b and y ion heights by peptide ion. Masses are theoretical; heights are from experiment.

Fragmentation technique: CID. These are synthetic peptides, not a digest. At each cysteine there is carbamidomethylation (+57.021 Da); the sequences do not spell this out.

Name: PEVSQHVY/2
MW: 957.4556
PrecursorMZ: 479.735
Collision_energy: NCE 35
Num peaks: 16
182.081 8 y_1
227.103 28 b_2
281.150 12 y_2
326.171 21 b_3
339.664 86 b_6++
366.687 3 y_6++
389.198 100 b_7++
413.203 3 b_4
418.208 7 y_3
541.262 5 b_5
546.267 2 y_4
633.299 20 y_5
678.321 42 b_6
732.367 40 y_6
777.389 10 b_7
861.410 7 y_7

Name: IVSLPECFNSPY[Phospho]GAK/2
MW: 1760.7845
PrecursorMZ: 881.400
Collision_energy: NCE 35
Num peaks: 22
300.192 3 b_3
413.276 3 b_4
615.254 12 y_5
639.371 2 b_6
675.265 81 y_11++
702.286 10 y_6
731.807 31 y_12++
775.323 34 y_13++
799.402 2 b_7
816.329 7 y_7
824.857 3 y_14++
946.470 1 b_8
963.397 5 y_8
1060.513 4 b_9
1123.428 8 y_9
1147.545 5 b_10
1252.470 2 y_10
1349.523 100 y_11
1462.607 3 y_12
1487.628 1 b_12
1549.639 7 y_13
1615.686 2 b_14

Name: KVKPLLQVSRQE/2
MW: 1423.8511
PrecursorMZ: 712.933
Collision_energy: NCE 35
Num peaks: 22
228.171 4 b_2
356.266 7 b_3
432.220 2 y_3
519.252 7 y_4
535.304 7 y_9++
566.402 3 b_5
575.377 5 b_10++
599.351 56 y_10++
618.321 7 y_5
639.406 10 b_11++
648.885 12 y_11++
679.487 5 b_6
746.379 11 y_6
807.545 3 b_7
859.463 9 y_7
906.614 3 b_8
972.547 4 y_8
993.646 1 b_9
1069.600 100 y_9
1149.747 3 b_10
1197.695 8 y_10
1296.763 2 y_11

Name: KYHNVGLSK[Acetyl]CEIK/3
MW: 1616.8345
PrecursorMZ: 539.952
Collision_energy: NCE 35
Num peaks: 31
215.116 1 b_3++
260.197 22 y_2
272.137 9 b_4++
275.139 2 y_4++
292.166 3 b_2
321.672 54 b_5++
350.182 26 b_6++
360.191 6 y_5++
389.239 5 y_3
403.707 45 y_6++
406.724 97 b_7++
429.224 14 b_3
450.240 38 b_8++
460.250 14 y_7++
488.760 17 y_8++
543.267 3 b_4
549.270 34 y_4
595.316 6 y_10++
615.308 8 b_10++
642.336 19 b_5
663.845 13 y_11++
679.830 31 b_11++
699.357 14 b_6
719.376 36 y_5
736.372 76 b_12++
745.377 22 y_12++
806.408 100 y_6
812.441 21 b_7
899.473 3 b_8
919.492 15 y_7
976.513 51 y_8

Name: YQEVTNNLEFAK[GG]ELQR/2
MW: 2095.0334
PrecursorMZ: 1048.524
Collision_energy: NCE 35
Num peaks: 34
303.178 5 y_2
416.262 20 y_3
421.172 15 b_3
520.240 14 b_4
545.304 57 y_4
621.288 5 b_5
681.362 1 y_10++
735.331 5 b_6
738.384 3 y_11++
787.442 74 y_5
788.908 18 y_12++
838.442 14 y_13++
840.897 2 b_13++
849.374 5 b_7
858.479 70 y_6
902.963 42 y_14++
961.468 1 b_15++
962.458 14 b_8
966.992 7 y_15++
1005.548 100 y_7
1091.500 8 b_9
1134.590 92 y_8
1238.569 8 b_10
1247.674 43 y_9
1309.606 8 b_11
1361.717 44 y_10
1475.760 41 y_11
1551.744 26 b_12
1576.808 85 y_12
1675.876 17 y_13
1680.786 10 b_13
1793.870 8 b_14
1804.919 9 y_14
1921.929 11 b_15

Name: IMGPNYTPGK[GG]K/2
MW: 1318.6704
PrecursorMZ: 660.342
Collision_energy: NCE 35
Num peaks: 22
245.132 2 b_2
302.153 2 b_3
389.251 12 y_2
404.222 3 y_6++
446.272 5 y_3
461.243 2 y_7++
509.769 25 y_8++
513.249 2 b_5
538.280 100 y_9++
543.325 53 y_4
587.290 1 b_10++
603.800 27 y_10++
644.373 24 y_5
676.312 5 b_6
777.360 7 b_7
807.436 8 y_6
874.413 1 b_8
921.479 3 y_7
931.434 3 b_9
1018.532 7 y_8
1075.553 22 y_9
1173.572 6 b_10

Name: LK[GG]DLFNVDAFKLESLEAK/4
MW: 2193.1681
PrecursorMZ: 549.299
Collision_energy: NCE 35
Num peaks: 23
356.229 1 b_2
366.208 2 b_5++
423.229 7 b_6++
450.582 9 y_12+++
459.269 11 y_8++
460.277 2 y_4
471.256 1 b_3
472.764 24 b_7++
488.596 12 y_13+++
530.277 7 b_8++
532.803 10 y_9++
537.619 2 y_14+++
568.322 15 y_10++
584.340 2 b_4
616.668 2 b_15+++
625.835 100 y_11++
675.369 10 y_12++
676.351 11 y_6
694.369 2 y_17+++
703.377 9 b_11++
731.409 6 b_5
732.391 16 y_13++
845.452 10 b_6